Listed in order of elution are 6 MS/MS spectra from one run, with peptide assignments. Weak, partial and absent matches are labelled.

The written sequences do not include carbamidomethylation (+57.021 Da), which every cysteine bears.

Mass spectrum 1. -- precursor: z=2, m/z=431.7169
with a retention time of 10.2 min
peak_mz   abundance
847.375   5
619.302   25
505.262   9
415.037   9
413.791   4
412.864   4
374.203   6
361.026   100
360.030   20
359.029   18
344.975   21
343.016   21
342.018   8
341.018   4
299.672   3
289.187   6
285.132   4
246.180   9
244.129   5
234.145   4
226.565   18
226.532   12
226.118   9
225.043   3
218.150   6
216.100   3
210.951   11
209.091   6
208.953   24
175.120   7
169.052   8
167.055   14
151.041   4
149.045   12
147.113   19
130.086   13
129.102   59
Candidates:
  DKNTDAAK (0.95)
Annotated peaks:
147.113 y1+
218.150 y2+
289.187 y3+
505.262 y5+
619.302 y6+
374.203 y7++
244.129 b2+
129.102 y1-H2O+
130.086 y1-NH3+
226.118 b2-H2O+

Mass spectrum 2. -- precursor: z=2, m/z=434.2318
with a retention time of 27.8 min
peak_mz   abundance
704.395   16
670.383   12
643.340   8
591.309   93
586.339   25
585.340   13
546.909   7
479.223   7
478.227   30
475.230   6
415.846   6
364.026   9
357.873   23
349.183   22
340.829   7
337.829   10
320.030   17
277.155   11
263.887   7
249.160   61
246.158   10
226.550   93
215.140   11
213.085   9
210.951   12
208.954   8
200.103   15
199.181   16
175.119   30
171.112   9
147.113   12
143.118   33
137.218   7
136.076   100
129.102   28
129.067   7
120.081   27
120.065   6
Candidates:
  YLLESSR (0.90)
Annotated peaks:
175.119 y1+
349.183 y3+
478.227 y4+
591.309 y5+
704.395 y6+
277.155 b2+
249.160 a2+
136.076 imm(Y)

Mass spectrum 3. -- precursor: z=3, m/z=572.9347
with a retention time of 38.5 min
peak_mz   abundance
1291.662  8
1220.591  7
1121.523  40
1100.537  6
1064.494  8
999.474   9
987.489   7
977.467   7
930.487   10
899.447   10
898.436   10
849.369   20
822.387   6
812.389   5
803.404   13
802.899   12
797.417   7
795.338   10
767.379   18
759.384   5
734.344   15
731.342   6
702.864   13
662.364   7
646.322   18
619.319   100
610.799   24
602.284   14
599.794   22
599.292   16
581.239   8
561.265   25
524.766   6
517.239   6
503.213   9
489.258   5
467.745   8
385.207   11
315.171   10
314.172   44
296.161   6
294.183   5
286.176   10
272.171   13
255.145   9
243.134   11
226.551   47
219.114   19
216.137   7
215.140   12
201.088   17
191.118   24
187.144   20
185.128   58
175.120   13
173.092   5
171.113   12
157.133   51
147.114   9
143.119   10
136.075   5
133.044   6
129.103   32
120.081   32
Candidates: no reliable match

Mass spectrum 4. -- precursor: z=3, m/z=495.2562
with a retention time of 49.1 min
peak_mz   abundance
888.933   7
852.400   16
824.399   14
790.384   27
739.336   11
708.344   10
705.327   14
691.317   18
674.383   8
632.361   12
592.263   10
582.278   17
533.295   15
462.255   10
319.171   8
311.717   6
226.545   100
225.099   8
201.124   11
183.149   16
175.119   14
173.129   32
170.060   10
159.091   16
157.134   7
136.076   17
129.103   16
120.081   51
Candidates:
  SFRGEAGFVASLDK (0.90)
Annotated peaks:
462.255 y4+
533.295 y5+
632.361 y6+
705.327 b7+
852.400 b8+
129.103 y1-H2O+
120.081 imm(F)

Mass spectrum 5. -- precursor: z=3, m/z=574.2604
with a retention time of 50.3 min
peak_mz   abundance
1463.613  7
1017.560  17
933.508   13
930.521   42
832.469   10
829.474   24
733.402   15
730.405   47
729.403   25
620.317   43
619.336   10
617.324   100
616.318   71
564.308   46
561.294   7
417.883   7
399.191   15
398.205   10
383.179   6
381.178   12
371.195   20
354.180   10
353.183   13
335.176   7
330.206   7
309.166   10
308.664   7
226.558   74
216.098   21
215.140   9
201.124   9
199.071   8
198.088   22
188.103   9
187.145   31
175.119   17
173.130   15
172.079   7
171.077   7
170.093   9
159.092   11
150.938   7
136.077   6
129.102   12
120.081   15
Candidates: no peptide assigned

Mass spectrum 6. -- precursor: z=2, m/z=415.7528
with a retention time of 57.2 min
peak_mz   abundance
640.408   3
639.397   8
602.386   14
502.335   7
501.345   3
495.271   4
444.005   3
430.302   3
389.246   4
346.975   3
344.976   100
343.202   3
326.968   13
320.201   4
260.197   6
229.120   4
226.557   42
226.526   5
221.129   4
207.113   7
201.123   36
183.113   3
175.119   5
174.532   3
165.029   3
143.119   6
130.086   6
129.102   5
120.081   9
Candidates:
  DITAGLLK (0.80)
Annotated peaks:
260.197 y2+
430.302 y4+
501.345 y5+
602.386 y6+
229.120 b2+
129.102 y1-H2O+
130.086 y1-NH3+
201.123 a2+

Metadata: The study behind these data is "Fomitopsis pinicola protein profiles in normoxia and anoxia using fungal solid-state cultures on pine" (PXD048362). This sample is of Fomitopsis pinicola origin. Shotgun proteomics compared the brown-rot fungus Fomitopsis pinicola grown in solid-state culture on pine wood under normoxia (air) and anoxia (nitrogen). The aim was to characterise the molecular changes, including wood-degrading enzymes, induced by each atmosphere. The protease here was trypsin. Note that the instrument was Orbitrap Exploris 480.